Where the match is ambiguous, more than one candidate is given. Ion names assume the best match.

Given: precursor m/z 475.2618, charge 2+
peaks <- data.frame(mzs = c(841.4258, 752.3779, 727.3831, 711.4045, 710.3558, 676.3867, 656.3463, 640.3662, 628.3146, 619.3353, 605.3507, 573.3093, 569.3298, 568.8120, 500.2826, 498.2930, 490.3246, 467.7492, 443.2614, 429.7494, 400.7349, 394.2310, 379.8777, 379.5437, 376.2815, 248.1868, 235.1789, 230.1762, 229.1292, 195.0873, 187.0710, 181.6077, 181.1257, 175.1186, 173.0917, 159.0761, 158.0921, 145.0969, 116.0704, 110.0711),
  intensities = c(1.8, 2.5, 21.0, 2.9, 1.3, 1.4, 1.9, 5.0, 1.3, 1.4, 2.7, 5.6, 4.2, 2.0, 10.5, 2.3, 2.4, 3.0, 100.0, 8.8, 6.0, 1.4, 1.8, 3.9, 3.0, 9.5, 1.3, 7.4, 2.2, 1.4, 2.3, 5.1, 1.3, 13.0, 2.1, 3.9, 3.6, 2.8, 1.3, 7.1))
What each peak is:
y(1) +R: 175.1186
y(6): 573.3093
y(1)-17: 158.0921
y(2)-17: 229.1292
b(5)-64: 640.3662
precursor-64(2+): 443.2614
Best match: (tmt)-M(ox)GQAAAR - 0.60
Observed mass: 948.509 Da

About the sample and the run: This one is from Escherichia coli. The study tests how a high-abundance recombinant protein (BSA) interferes with quantification of E. coli host cell proteins in TMT-multiplexed carrier-proteome experiments. It compares MS2 and MS3 (SPS with real-time search) acquisition methods and introduces an interference detection channel to flag co-isolation and co-fragmentation. Sample conditions: strain: DH5-alpha; material: cell lysate digest; medium: LB broth. The digesting enzyme was trypsin. Note that the data were acquired on Orbitrap Fusion with HCD fragmentation.